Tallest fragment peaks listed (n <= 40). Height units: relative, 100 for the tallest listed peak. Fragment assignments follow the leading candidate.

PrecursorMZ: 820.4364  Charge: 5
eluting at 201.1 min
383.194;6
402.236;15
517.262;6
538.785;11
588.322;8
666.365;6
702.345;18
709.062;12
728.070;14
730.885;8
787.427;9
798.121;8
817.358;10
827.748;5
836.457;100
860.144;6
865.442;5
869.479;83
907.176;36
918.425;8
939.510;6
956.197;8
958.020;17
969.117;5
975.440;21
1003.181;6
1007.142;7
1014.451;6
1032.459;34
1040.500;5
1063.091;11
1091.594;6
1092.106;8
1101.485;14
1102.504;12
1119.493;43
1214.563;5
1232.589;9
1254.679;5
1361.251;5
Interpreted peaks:
- y(4), 402.236
- y(5), 517.262
- y(7), 702.345
- y(9), 918.425
- y(10), 975.440
- y(11), 1032.459
- y(12), 1119.493
- y(13), 1232.589
- b(9), 939.510
- b(10)++, 538.785
- b(11)++, 588.322
- b(13)++, 666.365
- b(14)++, 730.885
- b(15)++, 787.427
- b(18)++, 958.020
- b(20)++, 1063.091
- b(20)+++, 709.062
- b(21)++, 1091.594
- b(21)+++, 728.070
- b(23)+++, 798.121
- b(24)+++, 836.457
- b(25)+++, 869.479
- b(26)+++, 907.176
- b(27)+++, 956.197
- y(11)-H2O, 1014.451
- y(12)-H2O, 1101.485
- y(13)-H2O, 1214.563
- internal GPID, 383.194
Assignment: GGRNQELALHVGVELGRQPLGPIDVLFLSGGTDGQDGPTK (prob. 99%)
PTMs: none
Calculated monoisotopic mass: 4097.1294 Da
Matched intensity: 87%
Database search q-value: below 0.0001
Source protein: Glycerate kinase (Glyctk, Q8QZY2)
Position in protein: 420-459
Organism: Mus musculus
Residues whose order the peaks leave open: G1-L9, G12-V13, G16-Q18, P19-L20, P22-I23, T32-D33, G34-Q35, G37-K40

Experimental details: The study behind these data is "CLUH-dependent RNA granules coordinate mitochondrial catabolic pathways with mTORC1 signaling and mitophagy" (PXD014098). Organism: Mus musculus. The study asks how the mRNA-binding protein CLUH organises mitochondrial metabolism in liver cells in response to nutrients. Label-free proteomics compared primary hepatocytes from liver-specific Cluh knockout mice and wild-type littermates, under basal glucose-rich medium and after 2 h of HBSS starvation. Conditions of this sample: material: primary hepatocytes; genotype: liver-specific Cluh knockout. Digested with trypsin. Instrument and fragmentation method: Q Exactive, HCD.